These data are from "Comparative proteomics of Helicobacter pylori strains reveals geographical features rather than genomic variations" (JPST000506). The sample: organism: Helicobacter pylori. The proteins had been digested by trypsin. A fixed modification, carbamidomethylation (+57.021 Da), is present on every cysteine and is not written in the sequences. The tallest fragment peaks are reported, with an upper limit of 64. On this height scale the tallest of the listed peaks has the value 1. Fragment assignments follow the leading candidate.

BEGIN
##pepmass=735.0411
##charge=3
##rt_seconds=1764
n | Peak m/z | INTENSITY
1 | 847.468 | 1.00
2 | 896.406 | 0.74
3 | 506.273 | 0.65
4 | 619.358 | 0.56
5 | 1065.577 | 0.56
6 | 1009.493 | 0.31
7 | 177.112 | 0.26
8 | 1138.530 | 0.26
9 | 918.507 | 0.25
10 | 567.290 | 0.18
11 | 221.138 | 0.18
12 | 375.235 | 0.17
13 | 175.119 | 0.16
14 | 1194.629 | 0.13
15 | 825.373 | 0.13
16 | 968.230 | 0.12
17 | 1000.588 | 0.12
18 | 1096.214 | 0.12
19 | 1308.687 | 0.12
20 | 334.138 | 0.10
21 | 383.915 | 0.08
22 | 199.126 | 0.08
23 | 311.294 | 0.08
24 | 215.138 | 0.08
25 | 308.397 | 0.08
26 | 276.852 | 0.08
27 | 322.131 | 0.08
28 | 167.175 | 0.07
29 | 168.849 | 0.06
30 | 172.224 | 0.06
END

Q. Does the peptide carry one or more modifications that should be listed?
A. No, nothing to report.

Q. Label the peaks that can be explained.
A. y(7) (847.468) | b(8) (896.406) | y(4) (506.273) | y(5) (619.358) | y(9) (1065.577) | b(9) (1009.493) | b(10) (1138.530) | y(8) (918.507) | b(5) (567.290) | y(3) (375.235) | y(1) (175.119) | y(10) (1194.629) | b(7) (825.373) | internal FAD (334.138)

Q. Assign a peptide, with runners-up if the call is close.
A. TTHNIEEAIEFADILMSLR
Match probability: 99%
Lower-ranked matches: none found